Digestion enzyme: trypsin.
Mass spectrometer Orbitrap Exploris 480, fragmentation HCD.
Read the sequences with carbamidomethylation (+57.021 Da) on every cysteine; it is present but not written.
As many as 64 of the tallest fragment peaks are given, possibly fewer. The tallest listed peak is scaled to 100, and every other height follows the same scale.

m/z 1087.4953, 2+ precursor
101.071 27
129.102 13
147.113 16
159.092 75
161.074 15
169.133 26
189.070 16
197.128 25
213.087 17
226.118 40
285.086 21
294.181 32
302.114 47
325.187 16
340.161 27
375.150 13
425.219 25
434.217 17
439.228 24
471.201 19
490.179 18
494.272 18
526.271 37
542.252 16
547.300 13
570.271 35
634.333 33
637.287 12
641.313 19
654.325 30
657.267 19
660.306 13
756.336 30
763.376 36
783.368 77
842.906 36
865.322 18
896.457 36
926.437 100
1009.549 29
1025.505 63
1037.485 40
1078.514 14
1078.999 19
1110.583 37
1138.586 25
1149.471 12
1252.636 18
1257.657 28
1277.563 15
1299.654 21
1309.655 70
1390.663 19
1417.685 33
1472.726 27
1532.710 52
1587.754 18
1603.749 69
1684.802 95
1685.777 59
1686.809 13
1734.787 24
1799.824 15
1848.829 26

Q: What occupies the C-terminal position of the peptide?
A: It is arginine (R).

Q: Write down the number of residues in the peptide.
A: Number of residues: 18.

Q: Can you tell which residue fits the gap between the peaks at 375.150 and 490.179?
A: Observed difference: 115.029. Matching residue: aspartate (D). Residue mass: 115.027.

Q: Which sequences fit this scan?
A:
1. GMWDPDYGNLVYESLMQR, highly likely, 90%

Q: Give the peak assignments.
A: immonium Q = 101.07 | immonium W = 159.09 | a2 = 161.07 | b2 = 189.07 | b3 = 375.15 | y3 = 434.22 | b4 = 490.18 | y4 = 547.30 | y5 = 634.33 | y6 = 763.38 | y14++ = 842.91 | b7 = 865.32 | y7 = 926.44 | y8 = 1025.51 | y9 = 1138.59 | b10 = 1149.47 | y10 = 1252.64 | y11 = 1309.66 | y12 = 1472.73 | y13 = 1587.75 | y14 = 1684.80 | y15 = 1799.82
Likely co-fragmented peptide: VPQNMADCFTLIEQTMFK/2 at m/z 1087.01, with y1 = 147.11 | b2 = 197.13 | y2 = 294.18 | b3 = 325.19 | y3 = 425.22 | b4 = 439.23 | y4 = 526.27 | b5 = 570.27 | y5 = 654.33 | b7 = 756.34 | y6 = 783.37 | y7 = 896.46 | y9 = 1110.58 | y10 = 1257.66 | b11 = 1277.56 | y11 = 1417.69 | y12 = 1532.71 | y13 = 1603.75 | y14 = 1734.79 | y15 = 1848.83